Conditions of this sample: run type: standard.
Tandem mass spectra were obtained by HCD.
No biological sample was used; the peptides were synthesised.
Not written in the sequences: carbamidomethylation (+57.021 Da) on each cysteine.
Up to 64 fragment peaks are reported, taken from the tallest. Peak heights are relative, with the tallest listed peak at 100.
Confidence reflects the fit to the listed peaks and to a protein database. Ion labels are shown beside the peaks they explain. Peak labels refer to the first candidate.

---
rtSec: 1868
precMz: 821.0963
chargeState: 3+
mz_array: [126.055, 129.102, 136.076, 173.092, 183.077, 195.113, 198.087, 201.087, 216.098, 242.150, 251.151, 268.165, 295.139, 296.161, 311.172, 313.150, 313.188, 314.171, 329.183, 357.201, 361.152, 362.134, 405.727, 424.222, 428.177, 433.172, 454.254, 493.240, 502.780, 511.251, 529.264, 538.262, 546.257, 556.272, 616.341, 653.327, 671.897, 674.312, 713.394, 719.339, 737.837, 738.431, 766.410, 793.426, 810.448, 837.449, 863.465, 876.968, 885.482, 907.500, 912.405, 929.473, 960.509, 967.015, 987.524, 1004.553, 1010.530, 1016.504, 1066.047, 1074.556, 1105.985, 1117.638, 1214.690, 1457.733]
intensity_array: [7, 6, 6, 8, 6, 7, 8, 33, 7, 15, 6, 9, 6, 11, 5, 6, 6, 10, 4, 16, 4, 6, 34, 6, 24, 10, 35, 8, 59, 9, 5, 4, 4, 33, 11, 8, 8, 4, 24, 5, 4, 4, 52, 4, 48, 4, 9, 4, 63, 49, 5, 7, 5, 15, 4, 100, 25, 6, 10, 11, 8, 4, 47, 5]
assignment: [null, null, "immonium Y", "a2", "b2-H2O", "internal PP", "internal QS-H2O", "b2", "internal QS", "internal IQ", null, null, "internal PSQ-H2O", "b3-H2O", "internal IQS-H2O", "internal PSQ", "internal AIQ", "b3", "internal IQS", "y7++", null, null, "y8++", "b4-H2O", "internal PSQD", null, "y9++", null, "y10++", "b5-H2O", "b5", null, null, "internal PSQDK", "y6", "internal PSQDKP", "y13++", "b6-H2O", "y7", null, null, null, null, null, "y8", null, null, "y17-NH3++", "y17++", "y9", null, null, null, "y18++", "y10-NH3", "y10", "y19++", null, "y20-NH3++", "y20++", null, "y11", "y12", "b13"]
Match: EAIQSYPSQDKPLPPPPPGSLSR
ID confidence: confident
Chemical formula: C110H173N29O35
Calculated mass: 2460.2649 Da
Mass error: +0.9 ppm
Intensity explained: 82%
Backbone bonds with an ion: 13 of 22
Residues the ladder does not order: E1-A2, P7-D10, P18-R23